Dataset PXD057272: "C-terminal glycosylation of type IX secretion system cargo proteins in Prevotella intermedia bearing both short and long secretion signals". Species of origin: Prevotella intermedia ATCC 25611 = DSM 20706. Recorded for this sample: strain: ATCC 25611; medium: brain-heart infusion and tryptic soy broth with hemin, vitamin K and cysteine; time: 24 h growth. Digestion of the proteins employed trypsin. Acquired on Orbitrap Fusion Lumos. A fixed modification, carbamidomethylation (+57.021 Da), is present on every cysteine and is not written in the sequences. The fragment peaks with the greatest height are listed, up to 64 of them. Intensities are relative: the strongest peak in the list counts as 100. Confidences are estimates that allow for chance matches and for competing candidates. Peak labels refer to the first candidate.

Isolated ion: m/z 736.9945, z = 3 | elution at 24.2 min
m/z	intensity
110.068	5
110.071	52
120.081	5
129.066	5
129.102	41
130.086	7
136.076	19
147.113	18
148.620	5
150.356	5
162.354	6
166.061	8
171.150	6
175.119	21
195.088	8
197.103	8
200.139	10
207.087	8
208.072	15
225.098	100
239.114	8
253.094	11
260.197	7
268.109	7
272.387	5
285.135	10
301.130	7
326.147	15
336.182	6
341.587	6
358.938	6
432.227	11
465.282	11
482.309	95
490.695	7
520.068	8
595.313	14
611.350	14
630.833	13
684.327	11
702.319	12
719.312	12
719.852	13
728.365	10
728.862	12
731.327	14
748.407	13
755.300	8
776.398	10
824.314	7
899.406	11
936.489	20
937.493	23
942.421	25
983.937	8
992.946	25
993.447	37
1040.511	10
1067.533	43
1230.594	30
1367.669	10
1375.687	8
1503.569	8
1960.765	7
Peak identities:
* 175.119 = y1+ +R
* 482.309 = y4+ +PPI
* 611.350 = y5+ +E
* 748.407 = y6+ +H
* 936.489 = y8+ +ST
* 1067.533 = y9+ +M
* 1230.594 = y10+ +Y
* 684.327 = y11++ +H
* 719.852 = y12++ +A
* 942.421 = y16++
* 992.946 = y17++ +T
* 225.098 = b2+ +SH
* 326.147 = b3+ +T
* 465.282 = y4-NH3+
* 983.937 = y17-H2O++
* 207.087 = b2-H2O+
* 824.314 = b8-H2O+
* 197.103 = a2+
* 731.327 = parent-NH3+++
* 239.114 = int(HT)
* 301.130 = int(HY)
* 110.071 = imm(H)
* 136.076 = imm(Y)
* 937.493 = y8+ isotope
* 993.447 = y17++ isotope
Best match: SHTSNDEAHYMSTHEPPIR
Probability: 99%
Modified residues: none
Molecular formula: C92H137N29O33S
Calculated monoisotopic mass: 2207.9654 Da
Matched intensity: 63%
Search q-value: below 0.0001
Organism: Prevotella intermedia